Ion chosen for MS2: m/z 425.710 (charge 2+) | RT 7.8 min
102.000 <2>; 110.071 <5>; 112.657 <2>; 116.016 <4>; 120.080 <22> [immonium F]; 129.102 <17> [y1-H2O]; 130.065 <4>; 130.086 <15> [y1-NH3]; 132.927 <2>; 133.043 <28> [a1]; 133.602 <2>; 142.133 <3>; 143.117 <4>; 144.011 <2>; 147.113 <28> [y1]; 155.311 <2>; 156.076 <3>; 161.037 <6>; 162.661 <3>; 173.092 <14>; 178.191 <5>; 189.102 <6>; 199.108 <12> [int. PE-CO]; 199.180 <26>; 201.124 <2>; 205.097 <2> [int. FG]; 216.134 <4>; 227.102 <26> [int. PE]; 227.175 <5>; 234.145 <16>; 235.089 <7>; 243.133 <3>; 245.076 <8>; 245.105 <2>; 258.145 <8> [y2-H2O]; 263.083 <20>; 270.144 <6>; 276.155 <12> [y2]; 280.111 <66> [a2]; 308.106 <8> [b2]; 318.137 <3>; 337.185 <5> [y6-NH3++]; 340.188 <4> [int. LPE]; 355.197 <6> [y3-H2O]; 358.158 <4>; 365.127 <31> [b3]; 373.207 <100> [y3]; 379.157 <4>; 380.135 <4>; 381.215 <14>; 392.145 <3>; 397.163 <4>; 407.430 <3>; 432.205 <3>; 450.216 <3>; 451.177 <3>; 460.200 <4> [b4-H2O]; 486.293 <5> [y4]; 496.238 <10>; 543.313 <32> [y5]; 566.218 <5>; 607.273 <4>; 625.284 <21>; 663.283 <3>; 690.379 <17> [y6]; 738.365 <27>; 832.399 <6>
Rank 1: C[+57.0215]FGLPEK, probability 99%
Elemental formula: C38H59N9O11S
Matched intensity: 61%
Bonds covered: 6 of 6
Observed mass: 849.405 Da

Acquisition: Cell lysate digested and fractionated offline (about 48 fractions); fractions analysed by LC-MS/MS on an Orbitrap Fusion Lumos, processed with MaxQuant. Cleaved with trypsin. Acquired on Orbitrap Fusion Lumos.